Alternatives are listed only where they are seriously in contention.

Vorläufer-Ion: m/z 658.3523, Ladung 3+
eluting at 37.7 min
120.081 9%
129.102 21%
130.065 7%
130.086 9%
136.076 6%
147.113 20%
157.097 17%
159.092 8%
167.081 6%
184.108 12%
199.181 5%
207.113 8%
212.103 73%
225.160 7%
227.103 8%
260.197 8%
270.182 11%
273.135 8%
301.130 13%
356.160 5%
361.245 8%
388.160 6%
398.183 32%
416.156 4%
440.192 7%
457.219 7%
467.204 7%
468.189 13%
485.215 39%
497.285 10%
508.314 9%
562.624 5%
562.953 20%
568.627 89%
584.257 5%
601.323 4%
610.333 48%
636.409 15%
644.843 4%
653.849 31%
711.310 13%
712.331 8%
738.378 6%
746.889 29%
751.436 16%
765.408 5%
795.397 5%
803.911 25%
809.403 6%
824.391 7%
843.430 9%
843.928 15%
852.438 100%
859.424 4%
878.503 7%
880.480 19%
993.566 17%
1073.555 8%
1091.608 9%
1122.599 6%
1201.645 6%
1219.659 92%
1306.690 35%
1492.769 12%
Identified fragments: Imm-F at 120.081 | a2 at 129.102 | y1-NH3 at 130.086 | y1 at 147.113 | b2 at 157.097 | Imm-W at 159.092 | PN-CO internal at 184.108 | PN internal at 212.103 | PE internal at 227.103 | y2 at 260.197 | b3 at 270.182 | NW-CO internal at 273.135 | NW internal at 301.130 | y3 at 361.245 | NWS internal at 388.160 | PNW internal at 398.183 | PNWS internal at 485.215 | y8^2+ at 497.285 | y4 at 508.314 | y14^3+ at 568.627 | PELED internal at 584.257 | y10-H2O^2+ at 601.323 | y10^2+ at 610.333 | y5 at 636.409 | y11-H2O^2+ at 644.843 | y11^2+ at 653.849 | PNWSPE internal at 711.310 | y12-NH3^2+ at 738.378 | y12^2+ at 746.889 | y6 at 751.436 | y13-NH3^2+ at 795.397 | y13^2+ at 803.911 | y14-H2O^2+ at 843.430 | y14-NH3^2+ at 843.928 | y14^2+ at 852.438 | y7 at 880.480 | y8 at 993.566 | y9 at 1122.599 | y10-H2O at 1201.645 | y10 at 1219.659 | y11 at 1306.690 | y12 at 1492.769
Best candidate: VGIPNWSPELEDKFTLK
Reliability: 0.99
Modified residues: none | Elemental formula: C92H141N21O27 | Calculated monoisotopic mass: 1972.0306 Da | Protein: Amino acid carrier protein (Celly_0537, F0RA43) | Protein positions: 139-155 | Stretches of unproven order: V1-G2

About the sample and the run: Organisms in this study: Cellulophaga lytica and Pseudosulfitobacter pseudonitzschiae. Digestion: trypsin. The measurements used Orbitrap Exploris 480 as the mass spectrometer and HCD for fragmentation.